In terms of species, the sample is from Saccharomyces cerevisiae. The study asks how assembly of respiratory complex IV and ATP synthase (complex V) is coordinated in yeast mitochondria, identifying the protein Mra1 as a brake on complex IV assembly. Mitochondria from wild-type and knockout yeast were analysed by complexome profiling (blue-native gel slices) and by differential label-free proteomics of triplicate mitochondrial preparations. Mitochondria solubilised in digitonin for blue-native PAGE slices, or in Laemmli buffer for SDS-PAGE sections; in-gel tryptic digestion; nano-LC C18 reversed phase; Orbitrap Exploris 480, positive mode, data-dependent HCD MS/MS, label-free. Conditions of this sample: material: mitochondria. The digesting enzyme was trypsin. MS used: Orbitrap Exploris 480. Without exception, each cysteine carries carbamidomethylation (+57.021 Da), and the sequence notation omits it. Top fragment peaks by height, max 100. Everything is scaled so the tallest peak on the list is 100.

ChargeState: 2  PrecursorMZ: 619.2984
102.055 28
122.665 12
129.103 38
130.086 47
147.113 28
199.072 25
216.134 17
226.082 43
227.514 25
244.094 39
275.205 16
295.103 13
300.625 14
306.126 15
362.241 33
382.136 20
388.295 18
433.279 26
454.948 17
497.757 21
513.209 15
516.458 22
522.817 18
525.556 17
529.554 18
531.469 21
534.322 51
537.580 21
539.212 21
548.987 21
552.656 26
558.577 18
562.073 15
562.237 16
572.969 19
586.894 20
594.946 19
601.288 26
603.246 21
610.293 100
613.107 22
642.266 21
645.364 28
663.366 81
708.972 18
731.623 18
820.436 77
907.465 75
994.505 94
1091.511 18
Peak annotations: {"precursor-18(2+)": 610.29, "y9": 994.51, "y7": 820.44, "y8": 907.47, "y5": 534.32, "y1-17": 130.09, "b2-18": 226.08, "b2": 244.09, "y1-18": 129.10, "y3": 362.24, "y1": 147.11, "a1": 102.06, "y4": 433.28, "y9(2+)": 497.76, "y10-17": 1091.51, "int. SK": 216.13, "y2": 275.21}
Interpretation: ENSSE[Methyl]E[Methyl]TASKK [0.90]
Chemical formula: C49H84N14O23; Calculated monoisotopic mass: 1236.5834 Da; Error: -0.9 ppm; Species: Saccharomyces cerevisiae; Precursor neutral mass: 1236.582 Da